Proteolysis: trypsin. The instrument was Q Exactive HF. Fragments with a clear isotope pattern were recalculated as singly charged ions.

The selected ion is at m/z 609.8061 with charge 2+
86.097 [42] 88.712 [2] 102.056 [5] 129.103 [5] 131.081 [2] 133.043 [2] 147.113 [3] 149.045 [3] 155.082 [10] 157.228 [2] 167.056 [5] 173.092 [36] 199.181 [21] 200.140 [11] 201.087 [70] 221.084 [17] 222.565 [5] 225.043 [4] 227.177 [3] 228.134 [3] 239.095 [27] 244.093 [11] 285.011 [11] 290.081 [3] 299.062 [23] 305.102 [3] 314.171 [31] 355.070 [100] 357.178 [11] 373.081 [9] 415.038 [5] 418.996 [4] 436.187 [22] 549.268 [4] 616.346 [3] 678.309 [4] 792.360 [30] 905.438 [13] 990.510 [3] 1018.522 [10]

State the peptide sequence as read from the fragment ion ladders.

Taking the precursor at m/z 609.8061 with its charge of 2+, we get a neutral mass of 1217.598 Da.

y series, C-terminal residue first, counted from water plus a proton (19.018):
y1 147.113: +128.095 = K
y3 436.187: +289.074 = perhaps C(+57.02) + E (order unknown)
y4 549.268: +113.081 = L/I
y5 678.309: +129.041 = E
y6 792.360: +114.051 = N
y7 905.438: +113.078 = L/I
y8 1018.522: +113.084 = L/I
MH+ minus the last y ion: 200.08 = perhaps A + E (order unknown)

b ladder (N-terminus first), start = proton (1.007):
b2 201.087: +200.080 = perhaps A + E (order unknown)
b3 314.171: +113.084 = L/I

Reading, N- to C-terminus: <gap 200.080>LLNEL<gap 289.074>K (unresolved stretches are given as masses). L = Leu or Ile.

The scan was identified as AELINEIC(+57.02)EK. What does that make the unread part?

AE weighs 200.080, for the gap of 200.080.
C(+57.02)E weighs 289.073, for the gap of 289.074.
Calculated mass 1217.596 Da; observed 1217.598 Da.

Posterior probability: 0.99
Assignments: [(86.097, "immonium L/I"), (102.056, "immonium E"), (129.103, "y1-18"), (133.043, "immonium C(cam)"), (147.113, "y1"), (173.092, "a2"), (199.181, "internal-LI-28"), (200.140, "internal-IN-28"), (201.087, "b2"), (227.177, "internal-LI"), (228.134, "internal-IN"), (244.093, "internal-NE"), (290.081, "internal-C(+57.02)E"), (314.171, "b3"), (357.178, "internal-INE"), (436.187, "y3"), (549.268, "y4"), (678.309, "y5"), (792.360, "y6"), (905.438, "y7"), (1018.522, "y8")]